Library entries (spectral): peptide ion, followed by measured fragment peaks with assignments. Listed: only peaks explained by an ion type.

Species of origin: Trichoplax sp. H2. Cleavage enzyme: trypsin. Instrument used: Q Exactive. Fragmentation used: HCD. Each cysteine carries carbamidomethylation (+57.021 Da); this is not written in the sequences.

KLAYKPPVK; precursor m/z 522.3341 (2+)
#1 84.081 Th / 84 (immonium K-NH3)
#2 86.097 Th / 21 (immonium L/I)
#3 101.108 Th / 8 (a(1))
#4 129.102 Th / 100 (y(1)-H2O)
#5 130.086 Th / 13 (y(1)-NH3)
#6 136.076 Th / 5 (immonium Y)
#7 147.113 Th / 25 (y(1))
#8 224.175 Th / 2 (b(2)-H2O)
#9 225.159 Th / 2 (b(2)-NH3)
#10 242.187 Th / 5 (b(2))
#11 296.196 Th / 2 (b(3)-NH3)
#12 422.277 Th / 3 (y(4)-H2O)
#13 440.286 Th / 30 (y(4))
#14 449.278 Th / 2 (b(8)++)
#15 458.282 Th / 3 (y(8)++)
#16 568.379 Th / 3 (y(5))
#17 731.452 Th / 2 (y(6))
#18 802.482 Th / 21 (y(7))
#19 915.573 Th / 11 (y(8))
Certainty: 99%

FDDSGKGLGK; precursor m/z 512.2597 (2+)
#1 84.081 Th / 35 (immonium K-NH3)
#2 86.097 Th / 15 (immonium L/I)
#3 101.108 Th / 2 (immonium K)
#4 120.081 Th / 100 (immonium F)
#5 129.102 Th / 36 (y(1)-H2O)
#6 130.086 Th / 10 (y(1)-NH3)
#7 147.113 Th / 11 (y(1))
#8 186.123 Th / 5 (y(2)-H2O)
#9 187.108 Th / 1 (y(2)-NH3)
#10 203.067 Th / 2 (int DS)
#11 204.134 Th / 9 (y(2))
#12 235.107 Th / 19 (a(2))
#13 263.102 Th / 14 (b(2))
#14 323.697 Th / 7 (y(7)++)
#15 374.240 Th / 7 (y(4))
#16 378.129 Th / 6 (b(3))
#17 381.211 Th / 6 (y(8)++)
#18 438.726 Th / 8 (y(9)++)
#19 502.335 Th / 1 (y(5))
#20 503.256 Th / 8 (p-H2O++)
#21 503.749 Th / 1 (p-NH3++)
#22 559.358 Th / 6 (y(6))
#23 646.387 Th / 13 (y(7))
#24 743.403 Th / 2 (y(8)-H2O)
#25 761.414 Th / 18 (y(8))
#26 876.445 Th / 12 (y(9))
Certainty: 99%